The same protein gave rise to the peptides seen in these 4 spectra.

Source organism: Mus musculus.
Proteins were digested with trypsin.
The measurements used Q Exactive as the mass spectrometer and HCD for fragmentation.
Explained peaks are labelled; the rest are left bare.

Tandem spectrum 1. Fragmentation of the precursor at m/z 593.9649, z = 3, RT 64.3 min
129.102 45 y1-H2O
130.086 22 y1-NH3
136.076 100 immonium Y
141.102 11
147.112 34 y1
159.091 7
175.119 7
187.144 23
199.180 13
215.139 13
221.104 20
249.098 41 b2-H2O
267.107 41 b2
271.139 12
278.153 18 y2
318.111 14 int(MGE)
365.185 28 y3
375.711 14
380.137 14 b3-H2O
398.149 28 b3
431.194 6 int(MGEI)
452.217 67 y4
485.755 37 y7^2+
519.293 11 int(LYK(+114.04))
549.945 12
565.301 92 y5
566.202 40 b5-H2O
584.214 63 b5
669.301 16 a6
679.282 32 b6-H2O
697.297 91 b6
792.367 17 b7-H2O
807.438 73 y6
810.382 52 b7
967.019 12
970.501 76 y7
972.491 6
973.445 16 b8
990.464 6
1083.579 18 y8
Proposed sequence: EHMGEILYK(+114.04)LSSMK, almost certain, 99%

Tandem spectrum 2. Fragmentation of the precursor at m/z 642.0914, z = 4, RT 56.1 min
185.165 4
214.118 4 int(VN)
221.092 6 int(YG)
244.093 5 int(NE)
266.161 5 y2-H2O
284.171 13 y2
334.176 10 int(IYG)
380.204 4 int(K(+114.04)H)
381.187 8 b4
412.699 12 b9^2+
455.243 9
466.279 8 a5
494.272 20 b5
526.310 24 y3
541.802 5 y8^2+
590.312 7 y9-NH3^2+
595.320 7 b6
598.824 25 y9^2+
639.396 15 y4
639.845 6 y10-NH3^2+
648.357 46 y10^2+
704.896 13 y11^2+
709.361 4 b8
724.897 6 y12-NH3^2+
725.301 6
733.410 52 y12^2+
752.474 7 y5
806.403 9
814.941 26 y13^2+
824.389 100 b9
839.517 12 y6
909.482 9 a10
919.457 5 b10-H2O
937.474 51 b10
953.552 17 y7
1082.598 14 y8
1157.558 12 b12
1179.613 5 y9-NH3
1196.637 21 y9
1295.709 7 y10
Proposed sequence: VGSHITGGDIYGIVNENSLIK(+114.04)HK, almost certain, 99%

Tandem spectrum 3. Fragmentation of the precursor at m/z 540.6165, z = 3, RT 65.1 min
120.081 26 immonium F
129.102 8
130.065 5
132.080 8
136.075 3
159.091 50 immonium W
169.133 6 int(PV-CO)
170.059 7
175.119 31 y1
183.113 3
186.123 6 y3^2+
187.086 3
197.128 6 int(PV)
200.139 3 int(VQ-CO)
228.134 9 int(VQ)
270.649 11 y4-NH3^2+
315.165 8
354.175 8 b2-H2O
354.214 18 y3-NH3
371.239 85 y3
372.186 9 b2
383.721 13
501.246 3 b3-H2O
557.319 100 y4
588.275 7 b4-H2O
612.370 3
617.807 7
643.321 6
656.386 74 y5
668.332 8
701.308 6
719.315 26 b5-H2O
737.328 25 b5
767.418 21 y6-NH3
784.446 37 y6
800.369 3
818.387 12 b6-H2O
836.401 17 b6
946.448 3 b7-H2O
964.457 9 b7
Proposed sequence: EK(+114.04)FSMVQVWPVR, almost certain, 99%

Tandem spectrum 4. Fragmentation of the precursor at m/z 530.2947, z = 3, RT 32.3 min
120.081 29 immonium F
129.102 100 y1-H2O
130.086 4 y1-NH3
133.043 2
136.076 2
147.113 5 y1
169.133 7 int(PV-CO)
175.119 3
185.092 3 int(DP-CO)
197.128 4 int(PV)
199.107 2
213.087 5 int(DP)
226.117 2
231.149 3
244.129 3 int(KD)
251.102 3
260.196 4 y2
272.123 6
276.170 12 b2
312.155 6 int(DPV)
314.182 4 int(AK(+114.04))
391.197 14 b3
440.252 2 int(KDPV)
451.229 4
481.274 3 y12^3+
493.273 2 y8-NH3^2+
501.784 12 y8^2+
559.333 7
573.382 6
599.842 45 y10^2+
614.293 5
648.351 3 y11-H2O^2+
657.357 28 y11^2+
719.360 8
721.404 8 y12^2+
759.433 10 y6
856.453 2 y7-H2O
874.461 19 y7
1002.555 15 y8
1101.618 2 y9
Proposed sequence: FKDPVKDGEAK(+114.04)IK, almost certain, 99%

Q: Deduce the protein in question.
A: V-type proton ATPase catalytic subunit A (Atp6v1a, P50516).

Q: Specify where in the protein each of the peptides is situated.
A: VGSHITGGDIYGIVNENSLIKHK (143-165), EKFSMVQVWPVR (201-212), EHMGEILYKLSSMK (572-585), FKDPVKDGEAKIK (586-598).

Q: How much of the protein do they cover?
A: Covered residues: 62/617 (10%).